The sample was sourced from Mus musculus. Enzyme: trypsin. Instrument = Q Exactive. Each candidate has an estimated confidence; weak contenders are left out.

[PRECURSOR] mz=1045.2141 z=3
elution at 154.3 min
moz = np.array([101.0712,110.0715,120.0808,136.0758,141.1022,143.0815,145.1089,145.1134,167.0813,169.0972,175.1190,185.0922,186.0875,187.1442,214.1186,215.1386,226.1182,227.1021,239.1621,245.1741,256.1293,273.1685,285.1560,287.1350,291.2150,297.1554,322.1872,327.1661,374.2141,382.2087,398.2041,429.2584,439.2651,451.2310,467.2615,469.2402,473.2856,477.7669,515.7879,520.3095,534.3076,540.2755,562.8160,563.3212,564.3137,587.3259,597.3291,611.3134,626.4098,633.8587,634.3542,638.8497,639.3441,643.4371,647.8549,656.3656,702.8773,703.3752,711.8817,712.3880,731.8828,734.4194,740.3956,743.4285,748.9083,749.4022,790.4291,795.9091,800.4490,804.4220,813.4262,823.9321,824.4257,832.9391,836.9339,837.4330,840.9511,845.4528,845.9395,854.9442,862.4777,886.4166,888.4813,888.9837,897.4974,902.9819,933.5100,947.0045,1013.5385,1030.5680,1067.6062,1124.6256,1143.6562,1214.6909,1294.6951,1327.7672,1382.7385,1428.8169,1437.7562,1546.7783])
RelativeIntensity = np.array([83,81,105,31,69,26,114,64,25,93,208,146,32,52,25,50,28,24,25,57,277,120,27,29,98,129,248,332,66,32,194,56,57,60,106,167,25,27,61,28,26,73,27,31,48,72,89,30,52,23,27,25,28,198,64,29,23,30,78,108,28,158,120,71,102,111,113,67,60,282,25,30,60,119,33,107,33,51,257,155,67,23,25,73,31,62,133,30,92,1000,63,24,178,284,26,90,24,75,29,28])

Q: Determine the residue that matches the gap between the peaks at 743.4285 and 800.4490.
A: Gap of 57.0205 observed, consistent with residue mass 57.0215 for glycine (G).

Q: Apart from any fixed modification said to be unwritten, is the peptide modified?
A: Yes. To be listed: an iTRAQ 4-plex tag on the N-terminus and phosphorylation on S11.

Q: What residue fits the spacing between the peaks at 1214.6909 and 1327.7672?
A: With a residue mass of 113.0841, leucine or isoleucine (L/I) matches the gap of 113.0763.

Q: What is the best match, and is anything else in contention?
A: {"(+144.10)-QTVNRGPGLGS(+79.97)TQGQTIALPAQGLIEFR": "highly likely, 90%", "(+144.10)-QTVNRGPGLGST(+79.97)QGQTIALPAQGLIEFR": "less likely, 5%"}
The peaks do not settle the modification site.

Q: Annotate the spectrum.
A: 175.1190 [y1]; 322.1872 [y2]; 451.2310 [y3]; 226.1182 [y3++]; 564.3137 [y4]; 734.4194 [y6]; 862.4777 [y7]; 933.5100 [y8]; 467.2615 [y8++]; 1030.5680 [y9]; 515.7879 [y9++]; 1143.6562 [y10]; 1214.6909 [y11]; 1327.7672 [y12]; 1428.8169 [y13]; 273.1685 [b1]; 374.2141 [b2]; 473.2856 [b3]; 587.3259 [b4]; 743.4285 [b5]; 800.4490 [b6]; 897.4974 [b7]; 477.7669 [b8++]; 1067.6062 [b9]; 534.3076 [b9++]; 1124.6256 [b10]; 562.8160 [b10++]; 845.4528 [y7-NH3]; 1013.5385 [y9-NH3]; 563.3212 [y10-H2O++]; 597.3291 [b11-H3PO4++]; 1294.6951 [b12-H3PO4]; 647.8549 [b12-H3PO4++]; 711.8817 [b13-H3PO4++]; 740.3956 [b14-H3PO4++]; 804.4220 [b15-H3PO4++]; 854.9442 [b16-H3PO4++]; 947.0045 [b18-H3PO4++]; 245.1741 [a1]; 141.1022 [PA-CO internal]; 169.0972 [PA internal]; 186.0875 [QG internal]; 187.1442 [TI-CO internal]; 214.1186 [VN internal]; 215.1386 [TI internal]; 287.1350 [TQG internal]; 297.1554 [PAQ internal]; 101.0712 [imm Q]; 120.0808 [imm F]; 145.1089 [tag ion]; 712.3880 [b13-H3PO4++ 13C]

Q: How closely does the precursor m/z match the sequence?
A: The computed m/z is 1045.2140; the error is therefore +0.1 ppm.

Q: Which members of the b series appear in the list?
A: b1, b2, b3, b4, b5, b6, b7, b8, b9 and b10.

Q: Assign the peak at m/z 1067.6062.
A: Peak m/z 1067.6062 -> b9: the first 9 residues (QTVNRGPGL), charge 1+.

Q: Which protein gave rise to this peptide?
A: Transcriptional activator protein Pur-alpha (Pura, P42669), residues 171 to 198.